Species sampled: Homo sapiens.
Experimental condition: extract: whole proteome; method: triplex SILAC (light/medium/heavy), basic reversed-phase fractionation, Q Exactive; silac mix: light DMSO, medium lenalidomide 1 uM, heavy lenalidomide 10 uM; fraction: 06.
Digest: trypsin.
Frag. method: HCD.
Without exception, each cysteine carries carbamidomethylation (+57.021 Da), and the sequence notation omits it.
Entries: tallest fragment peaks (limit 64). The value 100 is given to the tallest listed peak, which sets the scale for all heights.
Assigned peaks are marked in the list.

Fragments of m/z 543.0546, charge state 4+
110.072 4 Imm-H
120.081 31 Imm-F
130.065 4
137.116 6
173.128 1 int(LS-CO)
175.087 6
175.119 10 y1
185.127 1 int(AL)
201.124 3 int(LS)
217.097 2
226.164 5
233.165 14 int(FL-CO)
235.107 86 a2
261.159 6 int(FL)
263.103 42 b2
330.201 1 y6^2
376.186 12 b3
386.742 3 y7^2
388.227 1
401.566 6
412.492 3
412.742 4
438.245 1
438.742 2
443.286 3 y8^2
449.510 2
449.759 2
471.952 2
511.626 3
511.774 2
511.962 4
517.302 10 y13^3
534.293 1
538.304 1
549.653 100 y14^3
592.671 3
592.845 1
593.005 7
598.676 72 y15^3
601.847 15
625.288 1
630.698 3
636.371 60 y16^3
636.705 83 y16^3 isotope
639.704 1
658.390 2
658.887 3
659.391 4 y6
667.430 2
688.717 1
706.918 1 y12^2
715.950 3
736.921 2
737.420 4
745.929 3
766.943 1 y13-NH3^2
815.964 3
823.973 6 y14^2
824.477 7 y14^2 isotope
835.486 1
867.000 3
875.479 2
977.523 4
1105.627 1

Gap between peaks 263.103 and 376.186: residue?
The residue matching the gap of 113.083 is leucine or isoleucine (L/I), residue mass 113.084.

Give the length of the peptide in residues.
Length: 18 residues.

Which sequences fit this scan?
DFLFPHLREEILSGALRR
Confidence: firm

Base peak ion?
m/z 549.653 is y14^3: the last 14 residues (PHLREEILSGALRR), charge 3+.

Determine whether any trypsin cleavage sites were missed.
2 (after R8 and R17).

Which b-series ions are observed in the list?
b2 and b3.